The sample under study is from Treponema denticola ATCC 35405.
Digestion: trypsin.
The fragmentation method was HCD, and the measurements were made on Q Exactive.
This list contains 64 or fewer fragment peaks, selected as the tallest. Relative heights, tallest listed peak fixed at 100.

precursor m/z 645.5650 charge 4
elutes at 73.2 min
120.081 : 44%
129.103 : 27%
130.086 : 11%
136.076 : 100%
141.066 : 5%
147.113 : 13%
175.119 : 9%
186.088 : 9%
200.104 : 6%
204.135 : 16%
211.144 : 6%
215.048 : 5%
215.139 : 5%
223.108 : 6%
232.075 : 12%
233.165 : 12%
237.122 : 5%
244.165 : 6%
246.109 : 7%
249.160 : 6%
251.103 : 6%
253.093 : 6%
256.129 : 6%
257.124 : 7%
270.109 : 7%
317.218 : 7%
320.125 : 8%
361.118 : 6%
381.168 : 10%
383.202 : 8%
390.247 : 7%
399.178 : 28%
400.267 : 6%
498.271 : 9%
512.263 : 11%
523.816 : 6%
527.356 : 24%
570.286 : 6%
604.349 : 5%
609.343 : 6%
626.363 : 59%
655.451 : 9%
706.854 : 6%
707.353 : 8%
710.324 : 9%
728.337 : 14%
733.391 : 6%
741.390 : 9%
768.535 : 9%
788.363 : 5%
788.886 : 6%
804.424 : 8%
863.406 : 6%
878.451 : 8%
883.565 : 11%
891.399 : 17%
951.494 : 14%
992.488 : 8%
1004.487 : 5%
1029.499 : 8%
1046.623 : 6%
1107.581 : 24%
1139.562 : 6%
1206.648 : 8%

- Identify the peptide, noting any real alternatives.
  1) NFHISEYIYSSVFNHDPERPK [99%]

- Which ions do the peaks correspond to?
  - 120.081: Imm-F
- 129.103: y1-H2O+
- 130.086: y1-NH3+
- 136.076: Imm-Y
- 147.113: y1+
- 223.108: internal YS-CO
- 244.165: y2+
- 251.103: internal YS
- 253.093: internal HD
- 381.168: b3-H2O+
- 383.202: internal PER
- 399.178: b3+
- 400.267: y3+
- 512.263: b4+
- 570.286: y9++
- 609.343: y5-NH3+
- 626.363: y5+
- 706.854: y12++
- 707.353: y12++ isotope
- 710.324: b6-H2O+
- 728.337: b6+
- 741.390: y6+
- 863.406: a7+
- 878.451: y7+
- 891.399: b7+
- 992.488: y8+
- 1004.487: b8+
- 1139.562: y9+

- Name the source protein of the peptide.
  SsrA-binding protein (smpB, Q73MP4), residues 62 to 82.